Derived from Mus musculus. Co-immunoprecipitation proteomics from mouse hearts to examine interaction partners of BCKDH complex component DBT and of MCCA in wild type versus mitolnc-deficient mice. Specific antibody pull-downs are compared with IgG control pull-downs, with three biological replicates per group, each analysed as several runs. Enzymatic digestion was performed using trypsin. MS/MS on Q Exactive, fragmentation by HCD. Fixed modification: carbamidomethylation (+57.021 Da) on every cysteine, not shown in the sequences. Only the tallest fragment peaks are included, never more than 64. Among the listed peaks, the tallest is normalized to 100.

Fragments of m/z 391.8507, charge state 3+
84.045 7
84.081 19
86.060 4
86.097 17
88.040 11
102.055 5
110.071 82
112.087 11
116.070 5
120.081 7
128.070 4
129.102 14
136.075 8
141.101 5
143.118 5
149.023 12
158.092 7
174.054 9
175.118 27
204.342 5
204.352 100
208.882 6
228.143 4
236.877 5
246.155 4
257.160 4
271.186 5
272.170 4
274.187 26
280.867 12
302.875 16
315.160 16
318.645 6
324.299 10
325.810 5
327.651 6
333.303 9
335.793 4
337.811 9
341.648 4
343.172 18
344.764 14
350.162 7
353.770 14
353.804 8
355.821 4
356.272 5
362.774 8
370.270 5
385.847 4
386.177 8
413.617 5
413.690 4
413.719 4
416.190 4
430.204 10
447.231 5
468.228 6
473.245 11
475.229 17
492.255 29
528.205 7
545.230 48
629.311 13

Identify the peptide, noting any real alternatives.
RADSDHW[Dioxidation]VR 90%

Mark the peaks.
immonium H: 110.07
b5: 545.23
y3: 492.26
y1: 175.12
y2: 274.19
b3: 343.17
y3-NH3: 475.23
y4++: 315.16
y4: 629.31
immonium D: 88.04
immonium R-NH3: 112.09
b4: 430.20
parent-NH3+++: 386.18
b5-NH3: 528.21
y1-NH3: 158.09
y2-NH3: 257.16
b6++: 341.65
parent-H2O+++: 385.85
y6++: 416.19
b2: 228.14

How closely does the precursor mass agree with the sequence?
The theoretical m/z is 391.8514, which gives an error of -1.7 ppm.